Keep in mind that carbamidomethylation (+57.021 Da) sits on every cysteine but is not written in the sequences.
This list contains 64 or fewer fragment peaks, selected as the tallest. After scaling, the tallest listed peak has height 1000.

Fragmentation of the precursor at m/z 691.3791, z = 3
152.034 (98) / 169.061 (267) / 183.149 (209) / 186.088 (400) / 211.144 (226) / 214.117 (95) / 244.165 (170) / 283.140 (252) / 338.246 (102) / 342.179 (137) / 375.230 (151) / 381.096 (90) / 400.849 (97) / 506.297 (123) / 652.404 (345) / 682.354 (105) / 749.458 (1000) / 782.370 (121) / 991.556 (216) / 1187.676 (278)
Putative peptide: GQPLPASSFPVNQPPPLTPK (90%)
Modifications: none; Formula: C96H150N24O27; Precursor mass error: +2.5 ppm; Share of listed intensity explained: 86%; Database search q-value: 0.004; Source protein: Uncharacterized protein (RvY_14261-1, A0A1D1VUL1); Position in protein: 180-199; Termini: one end was not made by the enzyme; Order not fixed by the main ion series: G1-Q2, L4-F9, P10-V11, N12-Q13, P15-T18, P19-K20
Explained peaks: 244.165 (y2 +PK); 652.404 (y6); 749.458 (y7 +P); 375.230 (y7²⁺); 991.556 (y9 +NQ); 1187.676 (y11 +PV); 186.088 (b2 +GQ); 283.140 (b3 +P); 169.061 (b2-NH3); 183.149 (PL-CO internal); 211.144 (PL internal); 214.117 (VN internal); 342.179 (VNQ internal); 506.297 (PPPLT internal)

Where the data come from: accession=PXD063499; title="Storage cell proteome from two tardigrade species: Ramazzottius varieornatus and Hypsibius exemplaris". The study's record names Ramazzottius varieornatus and Hypsibius exemplaris. The sample: material: storage cells; treatment: starved 48 h. The proteins had been digested by trypsin. The peptide ions were fragmented by HCD; the mass spectrometer was Orbitrap Exploris 480.